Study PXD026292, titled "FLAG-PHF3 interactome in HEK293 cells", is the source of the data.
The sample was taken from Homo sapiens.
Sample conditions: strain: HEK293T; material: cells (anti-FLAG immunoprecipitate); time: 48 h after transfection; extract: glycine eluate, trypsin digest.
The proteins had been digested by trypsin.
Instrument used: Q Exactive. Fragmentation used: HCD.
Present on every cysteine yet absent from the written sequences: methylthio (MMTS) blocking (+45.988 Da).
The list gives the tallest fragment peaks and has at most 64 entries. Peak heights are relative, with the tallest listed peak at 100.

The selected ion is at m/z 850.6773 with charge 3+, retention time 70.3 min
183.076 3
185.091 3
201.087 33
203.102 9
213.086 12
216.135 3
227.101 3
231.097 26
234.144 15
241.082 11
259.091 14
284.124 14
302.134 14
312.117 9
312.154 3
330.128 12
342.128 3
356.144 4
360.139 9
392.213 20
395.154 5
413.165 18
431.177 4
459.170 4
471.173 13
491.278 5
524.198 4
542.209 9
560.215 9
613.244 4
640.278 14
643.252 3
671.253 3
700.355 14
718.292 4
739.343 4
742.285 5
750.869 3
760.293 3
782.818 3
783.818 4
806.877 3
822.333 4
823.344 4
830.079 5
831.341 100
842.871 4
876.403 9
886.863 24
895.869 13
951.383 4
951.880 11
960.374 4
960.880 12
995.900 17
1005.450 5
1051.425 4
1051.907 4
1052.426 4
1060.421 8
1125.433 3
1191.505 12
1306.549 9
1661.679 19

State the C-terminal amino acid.
Lysine, i.e. K.

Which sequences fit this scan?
{"AETEEAEEPEEDGEEHVCVSASK": "99%"}

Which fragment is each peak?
{"831.341": "y15^2+", "201.087": "b2", "231.097": "int ET", "886.863": "y16-H2O^2+", "392.213": "y4", "1661.679": "y15", "413.165": "b4-H2O", "995.900": "y18^2+", "234.144": "y2", "284.124": "b3-H2O", "302.134": "b3", "259.091": "int EE", "640.278": "y6", "471.173": "int PEED", "895.869": "y16^2+", "213.086": "int ET-H2O", "1191.505": "y11", "330.128": "int EEA", "951.880": "y17-NH3^2+", "241.082": "int EE-H2O", "203.102": "int ET-CO", "542.209": "b5-H2O", "560.215": "b5", "1306.549": "y12", "312.117": "int EEA-H2O", "360.139": "int ETE", "876.403": "y8", "1060.421": "y19^2+", "1005.450": "y9", "491.278": "y5", "742.285": "b7-H2O", "960.374": "y17^2+", "431.177": "b4", "739.343": "y7", "459.170": "int EEAE", "613.244": "b6-H2O", "951.383": "y17-H2O^2+", "1051.907": "y19-NH3^2+", "356.144": "int EEP", "718.292": "y13^2+", "822.333": "y15-H2O^2+", "1051.425": "y19-H2O^2+", "227.101": "int EP", "782.818": "y14^2+", "342.128": "int ETE-H2O", "216.135": "y2-H2O", "760.293": "b7", "183.076": "b2-H2O"}

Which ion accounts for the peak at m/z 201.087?
Identity of m/z 201.087: b2 - the first 2 residues (AE), charge 1+.

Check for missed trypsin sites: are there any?
It has none.

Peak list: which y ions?
y2, y4, y5, y6, y7, y8, y9, y11, y12, y13, y14, y15, y16, y17, y18 and y19.

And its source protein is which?
Microtubule-associated protein 1B (MAP1B, P46821), residues 946 to 968.